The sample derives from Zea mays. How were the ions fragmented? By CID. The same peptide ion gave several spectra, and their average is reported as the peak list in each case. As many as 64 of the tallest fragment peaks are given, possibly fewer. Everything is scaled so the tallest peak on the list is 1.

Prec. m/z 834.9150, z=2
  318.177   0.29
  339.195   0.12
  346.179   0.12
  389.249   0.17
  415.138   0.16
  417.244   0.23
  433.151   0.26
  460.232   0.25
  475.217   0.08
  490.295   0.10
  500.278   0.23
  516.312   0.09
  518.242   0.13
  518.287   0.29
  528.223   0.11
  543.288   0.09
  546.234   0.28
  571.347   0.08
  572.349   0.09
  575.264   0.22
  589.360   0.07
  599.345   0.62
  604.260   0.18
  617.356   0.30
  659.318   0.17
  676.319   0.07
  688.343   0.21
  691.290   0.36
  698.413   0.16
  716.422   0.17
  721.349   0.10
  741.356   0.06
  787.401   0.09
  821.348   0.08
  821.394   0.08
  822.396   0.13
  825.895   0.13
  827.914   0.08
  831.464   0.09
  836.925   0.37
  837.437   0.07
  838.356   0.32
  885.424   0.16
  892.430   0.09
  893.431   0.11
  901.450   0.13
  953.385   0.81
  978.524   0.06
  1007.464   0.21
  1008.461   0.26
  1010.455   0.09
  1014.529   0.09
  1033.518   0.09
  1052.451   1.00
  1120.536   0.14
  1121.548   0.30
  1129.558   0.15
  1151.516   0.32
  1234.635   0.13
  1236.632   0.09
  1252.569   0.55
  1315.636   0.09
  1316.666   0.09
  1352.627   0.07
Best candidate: GLFVTVVDFSEENGR [0.99]
Chemical formula: C74H113N19O25
Theoretical neutral mass: 1667.8155 Da
Bond coverage: 10 of 14
Labelled peaks:
- 1052.451: y9
- 953.385: y8
- 599.345: b6-H2O
- 1252.569: y11
- 691.290: y6
- 838.356: y7
- 1151.516: y10
- 617.356: b6
- 518.287: b5
- 318.177: b3
- 417.244: b4
- 500.278: b5-H2O
- 604.260: y5
- 389.249: a4
- 716.422: b7
- 698.413: b7-H2O
- 825.895: precursor-H2O++
- 346.179: y3
- 490.295: a5
- 475.217: y4
- 589.360: a6
- 676.319: y12++
- 978.524: b9